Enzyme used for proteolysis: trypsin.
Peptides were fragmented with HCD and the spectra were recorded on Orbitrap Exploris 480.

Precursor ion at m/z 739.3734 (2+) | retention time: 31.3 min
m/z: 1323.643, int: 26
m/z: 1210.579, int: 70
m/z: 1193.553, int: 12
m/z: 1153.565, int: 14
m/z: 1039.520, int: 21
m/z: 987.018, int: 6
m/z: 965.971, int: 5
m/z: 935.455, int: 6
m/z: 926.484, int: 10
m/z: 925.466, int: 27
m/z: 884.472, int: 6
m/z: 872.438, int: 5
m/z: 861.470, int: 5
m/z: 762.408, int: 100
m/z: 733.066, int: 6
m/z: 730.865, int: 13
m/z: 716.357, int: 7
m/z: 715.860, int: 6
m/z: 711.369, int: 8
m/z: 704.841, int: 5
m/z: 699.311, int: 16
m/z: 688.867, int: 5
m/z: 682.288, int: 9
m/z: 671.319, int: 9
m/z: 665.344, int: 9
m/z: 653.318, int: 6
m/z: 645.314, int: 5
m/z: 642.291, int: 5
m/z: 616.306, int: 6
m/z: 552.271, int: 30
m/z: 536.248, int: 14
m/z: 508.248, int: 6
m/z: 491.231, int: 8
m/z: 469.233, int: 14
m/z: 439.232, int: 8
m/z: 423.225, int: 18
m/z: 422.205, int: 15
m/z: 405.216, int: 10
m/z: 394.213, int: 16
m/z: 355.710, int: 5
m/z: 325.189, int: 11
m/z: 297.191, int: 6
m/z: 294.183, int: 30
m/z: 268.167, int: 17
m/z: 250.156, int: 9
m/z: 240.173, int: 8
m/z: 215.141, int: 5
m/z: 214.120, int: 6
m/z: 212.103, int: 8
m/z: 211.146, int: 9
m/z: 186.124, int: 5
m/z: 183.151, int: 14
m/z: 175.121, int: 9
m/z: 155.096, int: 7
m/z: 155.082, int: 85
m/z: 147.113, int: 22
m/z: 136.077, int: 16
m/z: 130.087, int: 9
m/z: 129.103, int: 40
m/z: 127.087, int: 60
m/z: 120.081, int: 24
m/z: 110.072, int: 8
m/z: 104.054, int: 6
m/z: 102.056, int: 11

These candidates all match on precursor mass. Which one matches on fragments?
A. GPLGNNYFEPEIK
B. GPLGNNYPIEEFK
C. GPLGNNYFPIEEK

It is B, GPLGNNYPIEEFK.

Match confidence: confident
Ions assigned: y1+ (147.113), y2+ (294.183), y3+ (423.225), y4+ (552.271), y6+ (762.408), y7+ (925.466), y8+ (1039.520), y9+ (1153.565), y10+ (1210.579), b2+ (155.082), b3+ (268.167), b4+ (325.189), b5+ (439.232), b9+ (926.484), y1-H2O+ (129.103), y1-NH3+ (130.087), y3-H2O+ (405.216), y10-NH3+ (1193.553), b3-H2O+ (250.156), b5-NH3+ (422.205), b6-NH3+ (536.248), b7-NH3+ (699.311), a2+ (127.087), a3+ (240.173), parent-NH3++ (730.865), internal PL-CO (183.151), internal PL (211.146), internal PIEE (469.233), internal PIEEF (616.306), imm E (102.056), imm F (120.081), imm Y (136.077)